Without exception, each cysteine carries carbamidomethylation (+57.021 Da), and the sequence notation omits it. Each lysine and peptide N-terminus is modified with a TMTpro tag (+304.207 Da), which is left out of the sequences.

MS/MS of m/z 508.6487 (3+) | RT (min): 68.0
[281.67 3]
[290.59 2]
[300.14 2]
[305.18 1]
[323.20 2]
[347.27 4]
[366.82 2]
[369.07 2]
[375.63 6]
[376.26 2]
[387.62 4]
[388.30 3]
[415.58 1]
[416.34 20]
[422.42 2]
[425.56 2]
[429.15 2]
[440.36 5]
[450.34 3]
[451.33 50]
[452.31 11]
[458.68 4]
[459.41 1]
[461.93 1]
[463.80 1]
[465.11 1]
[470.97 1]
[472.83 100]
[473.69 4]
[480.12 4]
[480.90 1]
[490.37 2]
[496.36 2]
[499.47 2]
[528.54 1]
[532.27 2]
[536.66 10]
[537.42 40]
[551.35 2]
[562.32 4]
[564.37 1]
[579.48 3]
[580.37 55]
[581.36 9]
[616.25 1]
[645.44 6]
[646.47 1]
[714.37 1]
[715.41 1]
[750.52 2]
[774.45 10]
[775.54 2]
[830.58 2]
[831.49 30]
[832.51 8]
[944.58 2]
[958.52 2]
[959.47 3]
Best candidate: NILEGLEK
Posterior probability: 0.99
Mods: only the fixed ones
Formula: C56[13C]14H120N12[15N]4O20
Theoretical neutral mass: 1522.9216 Da
Explained intensity: 79%
Cleavages seen: 5 of 7
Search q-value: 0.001
Source protein: Microtubule-associated protein 1B (MAP1B, P46821)
Protein positions: 497-504
Organism: Homo sapiens
Termini: one end was not made by the enzyme
Order taken from the database: N1-L3
Peaks accounted for:
[281.67 3] (n/a)
[290.59 2] (n/a)
[300.14 2] (n/a)
[305.18 1] (n/a)
[323.20 2] (n/a)
[347.27 4] (y3++)
[366.82 2] (n/a)
[369.07 2] (n/a)
[375.63 6] (n/a)
[376.26 2] (n/a)
[387.62 4] (n/a)
[388.30 3] (n/a)
[415.58 1] (n/a)
[416.34 20] (b5++)
[422.42 2] (n/a)
[425.56 2] (n/a)
[429.15 2] (n/a)
[440.36 5] (y5++)
[450.34 3] (n/a)
[451.33 50] (y1)
[452.31 11] (y1 isotope)
[458.68 4] (n/a)
[459.41 1] (n/a)
[461.93 1] (n/a)
[463.80 1] (n/a)
[465.11 1] (n/a)
[470.97 1] (n/a)
[472.83 100] (b6++)
[473.69 4] (n/a)
[480.12 4] (n/a)
[480.90 1] (n/a)
[490.37 2] (n/a)
[496.36 2] (n/a)
[499.47 2] (n/a)
[528.54 1] (n/a)
[532.27 2] (n/a)
[536.66 10] (n/a)
[537.42 40] (b7++)
[551.35 2] (n/a)
[562.32 4] (y2-H2O)
[564.37 1] (n/a)
[579.48 3] (n/a)
[580.37 55] (y2)
[581.36 9] (y2 isotope)
[616.25 1] (n/a)
[645.44 6] (b3)
[646.47 1] (b3 isotope)
[714.37 1] (n/a)
[715.41 1] (n/a)
[750.52 2] (y4)
[774.45 10] (b4)
[775.54 2] (b4 isotope)
[830.58 2] (n/a)
[831.49 30] (b5)
[832.51 8] (b5 isotope)
[944.58 2] (n/a)
[958.52 2] (n/a)
[959.47 3] (n/a)

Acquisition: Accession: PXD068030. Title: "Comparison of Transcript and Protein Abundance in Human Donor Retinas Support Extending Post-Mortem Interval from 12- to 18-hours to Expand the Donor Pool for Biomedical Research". Sample organism: Homo sapiens. Conditions of this sample: material: retina (macular punch inferior to fovea); mixed in multiplex: post-mortem interval 12 h and 18 h, 7 donors; fraction: high pH fraction 30% acetonitrile. Proteolysis: trypsin. For these measurements the instrument was Orbitrap Eclipse and fragmentation was done by CID. Expect fragment mass errors of up to 0.5 m/z.